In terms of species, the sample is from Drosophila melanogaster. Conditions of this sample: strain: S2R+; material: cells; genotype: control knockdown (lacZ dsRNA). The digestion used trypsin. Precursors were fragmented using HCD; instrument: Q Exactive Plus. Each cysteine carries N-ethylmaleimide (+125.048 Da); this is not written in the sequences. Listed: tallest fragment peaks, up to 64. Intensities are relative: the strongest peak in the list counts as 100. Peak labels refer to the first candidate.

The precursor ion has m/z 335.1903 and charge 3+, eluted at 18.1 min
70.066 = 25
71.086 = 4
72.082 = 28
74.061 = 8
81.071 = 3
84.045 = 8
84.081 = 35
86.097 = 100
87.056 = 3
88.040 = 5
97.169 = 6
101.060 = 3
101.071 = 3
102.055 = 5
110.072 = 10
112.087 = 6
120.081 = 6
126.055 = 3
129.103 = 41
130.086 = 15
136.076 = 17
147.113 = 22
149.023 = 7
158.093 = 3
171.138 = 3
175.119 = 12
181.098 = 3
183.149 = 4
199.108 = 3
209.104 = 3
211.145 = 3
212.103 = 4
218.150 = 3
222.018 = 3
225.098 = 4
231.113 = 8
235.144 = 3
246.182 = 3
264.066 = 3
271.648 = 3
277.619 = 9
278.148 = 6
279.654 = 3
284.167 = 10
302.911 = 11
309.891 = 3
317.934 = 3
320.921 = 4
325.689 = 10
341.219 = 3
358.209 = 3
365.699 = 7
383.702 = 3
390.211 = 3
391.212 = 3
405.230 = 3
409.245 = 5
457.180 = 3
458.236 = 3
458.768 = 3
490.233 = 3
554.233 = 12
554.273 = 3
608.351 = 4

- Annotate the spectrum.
  y1 at 147.113, y1++ at 74.061, y2 at 246.182, y3 at 409.245, y7++ at 458.768, b2 at 225.098, y1-H2O at 129.103, y1-NH3 at 130.086, imm(V) at 72.082, imm(E-H2O) at 84.045, imm(K-NH3) at 84.081, imm(L/I) at 86.097, imm(E) at 102.055, imm(H) at 110.072, imm(Y) at 136.076

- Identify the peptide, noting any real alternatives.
  #1 SHKEIYVK [95%]

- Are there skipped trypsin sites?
  Uncut after K3; total 1.

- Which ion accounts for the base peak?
  The signal at m/z 86.097 corresponds to imm(L/I), namely the immonium ion of leucine or isoleucine.